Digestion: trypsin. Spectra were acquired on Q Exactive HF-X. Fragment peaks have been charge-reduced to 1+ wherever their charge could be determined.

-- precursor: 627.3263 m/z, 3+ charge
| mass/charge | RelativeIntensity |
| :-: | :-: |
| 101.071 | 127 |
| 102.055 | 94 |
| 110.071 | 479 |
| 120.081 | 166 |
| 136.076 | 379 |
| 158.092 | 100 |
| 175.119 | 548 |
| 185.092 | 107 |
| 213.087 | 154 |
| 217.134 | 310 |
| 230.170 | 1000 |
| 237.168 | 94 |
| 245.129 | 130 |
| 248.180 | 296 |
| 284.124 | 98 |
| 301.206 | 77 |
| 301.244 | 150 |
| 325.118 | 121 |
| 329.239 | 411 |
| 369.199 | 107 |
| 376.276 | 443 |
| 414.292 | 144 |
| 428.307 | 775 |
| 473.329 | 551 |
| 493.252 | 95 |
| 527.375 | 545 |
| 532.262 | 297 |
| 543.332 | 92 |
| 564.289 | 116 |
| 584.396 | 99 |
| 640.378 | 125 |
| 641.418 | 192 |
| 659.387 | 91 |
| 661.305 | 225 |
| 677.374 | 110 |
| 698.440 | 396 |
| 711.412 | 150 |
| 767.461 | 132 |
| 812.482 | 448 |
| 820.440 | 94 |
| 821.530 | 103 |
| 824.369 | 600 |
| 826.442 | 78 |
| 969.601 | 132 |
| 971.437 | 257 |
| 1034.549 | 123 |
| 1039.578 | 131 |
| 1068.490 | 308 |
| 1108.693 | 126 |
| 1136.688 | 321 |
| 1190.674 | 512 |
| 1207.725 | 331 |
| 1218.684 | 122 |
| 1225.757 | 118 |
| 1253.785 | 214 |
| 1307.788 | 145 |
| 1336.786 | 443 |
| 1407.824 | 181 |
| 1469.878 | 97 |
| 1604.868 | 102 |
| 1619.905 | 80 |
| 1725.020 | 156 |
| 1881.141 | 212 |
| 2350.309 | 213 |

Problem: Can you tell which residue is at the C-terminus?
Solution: Arginine, symbol R.

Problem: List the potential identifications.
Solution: (tmt)-VVVNGNPFYEYGHR
Confidence: very high

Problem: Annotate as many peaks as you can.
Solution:
* 102.06 = immonium E
* 110.07 = immonium H
* 120.08 = immonium F
* 136.08 = immonium Y
* 158.09 = y1-17
* 175.12 = y1
* 217.13 = internal PF-28
* 230.17 = cleaved tag
* 245.13 = internal PF
* 301.24 = a1
* 329.24 = b1
* 369.20 = y3
* 428.31 = b2
* 527.38 = b3
* 532.26 = y4
* 641.42 = b4
* 661.31 = y5
* 698.44 = b5
* 812.48 = b6
* 824.37 = y6
* 971.44 = y7
* 1039.58 = b8-17
* 1068.49 = y8

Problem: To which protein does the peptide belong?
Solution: Galectin-4 (LGALS4, P56470), residues 114 to 127.